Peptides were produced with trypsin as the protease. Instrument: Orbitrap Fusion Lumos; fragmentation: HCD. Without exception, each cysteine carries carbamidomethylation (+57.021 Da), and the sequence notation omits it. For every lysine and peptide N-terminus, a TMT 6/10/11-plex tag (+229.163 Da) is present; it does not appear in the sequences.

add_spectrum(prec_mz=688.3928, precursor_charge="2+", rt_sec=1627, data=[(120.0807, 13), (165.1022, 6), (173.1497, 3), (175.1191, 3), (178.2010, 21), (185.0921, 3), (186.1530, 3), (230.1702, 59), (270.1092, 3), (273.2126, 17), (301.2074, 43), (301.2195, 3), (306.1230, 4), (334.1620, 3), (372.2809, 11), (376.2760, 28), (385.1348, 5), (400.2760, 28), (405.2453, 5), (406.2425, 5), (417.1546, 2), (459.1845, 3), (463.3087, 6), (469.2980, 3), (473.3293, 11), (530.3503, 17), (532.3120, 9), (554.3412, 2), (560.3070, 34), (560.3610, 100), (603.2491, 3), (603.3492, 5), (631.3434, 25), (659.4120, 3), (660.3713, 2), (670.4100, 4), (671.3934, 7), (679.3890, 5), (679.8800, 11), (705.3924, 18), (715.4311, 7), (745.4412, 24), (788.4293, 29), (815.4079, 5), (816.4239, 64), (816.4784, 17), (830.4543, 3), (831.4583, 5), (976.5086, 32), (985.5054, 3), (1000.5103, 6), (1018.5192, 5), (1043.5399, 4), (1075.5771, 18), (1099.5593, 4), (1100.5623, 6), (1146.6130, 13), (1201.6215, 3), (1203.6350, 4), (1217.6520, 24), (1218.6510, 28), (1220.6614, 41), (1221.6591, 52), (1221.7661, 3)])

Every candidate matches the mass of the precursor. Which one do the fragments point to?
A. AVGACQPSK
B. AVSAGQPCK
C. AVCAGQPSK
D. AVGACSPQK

The answer is AVCAGQPSK, option C. Totals of matched b and y ions: 9 for A, 6 for B, 13 for C and 6 for D.

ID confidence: near certain, 99%
Fragment ions:
mz,ion
560.3610,y3
816.4239,b6
230.1702,whole tag
301.2074,b1
560.3070,b3
976.5086,y7
788.4293,a6
376.2760,y1
400.2760,b2
631.3434,b4
745.4412,y5
1075.5771,y8
816.4784,y6
273.2126,a1
372.2809,a2
679.8800,precursor-NH3++
532.3120,a3
671.3934,y4-NH3
463.3087,y2
1000.5103,b8
603.3492,a4
679.3890,precursor-H2O++
670.4100,y4-H2O
185.0921,PS internal
417.1546,CAGQ internal